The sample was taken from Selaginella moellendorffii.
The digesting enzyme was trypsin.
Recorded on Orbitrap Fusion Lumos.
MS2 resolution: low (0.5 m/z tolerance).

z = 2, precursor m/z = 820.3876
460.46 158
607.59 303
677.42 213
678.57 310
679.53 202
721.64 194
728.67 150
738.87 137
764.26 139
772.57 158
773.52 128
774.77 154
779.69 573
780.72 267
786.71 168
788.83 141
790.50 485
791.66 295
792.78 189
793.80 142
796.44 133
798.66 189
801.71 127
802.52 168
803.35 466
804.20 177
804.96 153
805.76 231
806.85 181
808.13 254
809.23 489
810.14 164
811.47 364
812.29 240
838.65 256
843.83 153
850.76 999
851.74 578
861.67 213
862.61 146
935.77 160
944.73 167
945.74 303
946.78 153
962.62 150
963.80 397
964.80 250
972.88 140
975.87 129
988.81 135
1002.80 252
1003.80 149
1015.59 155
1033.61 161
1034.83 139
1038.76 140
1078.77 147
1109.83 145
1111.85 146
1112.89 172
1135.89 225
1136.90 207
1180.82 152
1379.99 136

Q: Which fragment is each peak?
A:
mz,ion
460.46,y_4
607.59,y_5
678.57,y_6
779.69,y_7
850.76,y_8
963.80,y_9
1078.77,y_10
1135.89,y_11
1379.99,y_13
677.42,b_6
790.50,b_7
861.67,b_8
962.62,b_9
1033.61,b_10
1180.82,b_11
772.57,b_7-H2O
1015.59,b_10-H2O
811.47,parent-H2O++
780.72,y_7 M+1
791.66,b_7 M+1
851.74,y_8 M+1
862.61,b_8 M+1
964.80,y_9 M+1

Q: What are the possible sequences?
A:
1. MEDEGDIATAFTLAR - very strong